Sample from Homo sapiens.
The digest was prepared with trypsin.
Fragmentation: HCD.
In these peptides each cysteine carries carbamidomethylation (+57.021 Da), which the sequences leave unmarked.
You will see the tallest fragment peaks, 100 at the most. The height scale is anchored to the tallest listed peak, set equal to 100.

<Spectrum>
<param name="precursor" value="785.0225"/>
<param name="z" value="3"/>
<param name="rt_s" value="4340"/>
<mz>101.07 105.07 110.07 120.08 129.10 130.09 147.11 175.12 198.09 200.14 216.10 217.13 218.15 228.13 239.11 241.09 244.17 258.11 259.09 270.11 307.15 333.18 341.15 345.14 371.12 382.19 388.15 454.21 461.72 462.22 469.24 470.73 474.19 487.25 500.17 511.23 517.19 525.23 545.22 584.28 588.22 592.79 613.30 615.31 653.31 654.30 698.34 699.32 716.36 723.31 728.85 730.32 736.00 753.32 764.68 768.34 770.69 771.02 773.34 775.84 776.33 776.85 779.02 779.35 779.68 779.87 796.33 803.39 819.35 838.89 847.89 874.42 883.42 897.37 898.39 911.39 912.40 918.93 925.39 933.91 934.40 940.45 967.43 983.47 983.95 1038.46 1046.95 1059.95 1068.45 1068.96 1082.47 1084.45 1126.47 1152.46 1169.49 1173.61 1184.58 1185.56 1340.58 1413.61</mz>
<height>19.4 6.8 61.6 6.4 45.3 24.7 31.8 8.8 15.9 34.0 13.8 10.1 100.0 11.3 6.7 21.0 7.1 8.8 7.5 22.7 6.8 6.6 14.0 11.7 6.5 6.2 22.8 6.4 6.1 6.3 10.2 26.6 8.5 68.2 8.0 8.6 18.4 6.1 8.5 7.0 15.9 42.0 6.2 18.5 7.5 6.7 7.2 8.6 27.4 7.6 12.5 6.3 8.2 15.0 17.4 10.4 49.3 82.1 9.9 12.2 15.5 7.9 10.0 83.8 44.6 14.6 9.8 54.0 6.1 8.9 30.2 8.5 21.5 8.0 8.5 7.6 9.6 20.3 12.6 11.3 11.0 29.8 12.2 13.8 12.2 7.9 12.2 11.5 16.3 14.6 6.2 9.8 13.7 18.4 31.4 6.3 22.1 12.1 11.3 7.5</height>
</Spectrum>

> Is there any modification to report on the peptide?
Yes, the peptide carries carbamylation on the N-terminus.

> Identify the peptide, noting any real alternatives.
{"(+43.01)-SQEEAAHTSGQPFHSTGAPGDAK": 0.99}

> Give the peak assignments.
immonium Q at 101.07, immonium H at 110.07, immonium F at 120.08, y1-H2O at 129.10, y1-NH3 at 130.09, y1 at 147.11, y2-H2O at 200.14, y2 at 218.15, internal HT at 239.11, b2-H2O at 241.09, internal QE at 258.11, internal EE at 259.09, internal PGD at 270.11, y3 at 333.18, internal APGD at 341.15, b3-NH3 at 371.12, internal PFH at 382.19, b3 at 388.15, y10-H2O++ at 461.72, y10-H2O++ isotope at 462.22, y5-H2O at 469.24, y10++ at 470.73, y5 at 487.25, b4-NH3 at 500.17, b4 at 517.19, y12-NH3++ at 584.28, b5 at 588.22, y12++ at 592.79, y7 at 615.31, y8-NH3 at 699.32, y8 at 716.36, y15++ at 728.85, b14++ at 775.84, prec-H2O+++ at 779.02, prec-NH3+++ at 779.35, b7 at 796.33, y9 at 803.39, b15++ at 819.35, y17-H2O++ at 838.89, y17++ at 847.89, y18-H2O++ at 874.42, y18++ at 883.42, b8 at 897.37, b17++ at 898.39, y19++ at 918.93, b18-NH3++ at 925.39, b18++ at 933.91, y10 at 940.45, b21-NH3++ at 1059.95, b21++ at 1068.45, b11-NH3 at 1152.46, b11 at 1169.49, y12 at 1184.58, b13 at 1413.61

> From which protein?
Sickle tail protein homolog (KIAA1217, Q5T5P2), residues 851 to 873.

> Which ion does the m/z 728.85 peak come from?
m/z 728.85 represents y15++, namely the last 15 residues (SGQPFHSTGAPGDAK), charge 2+.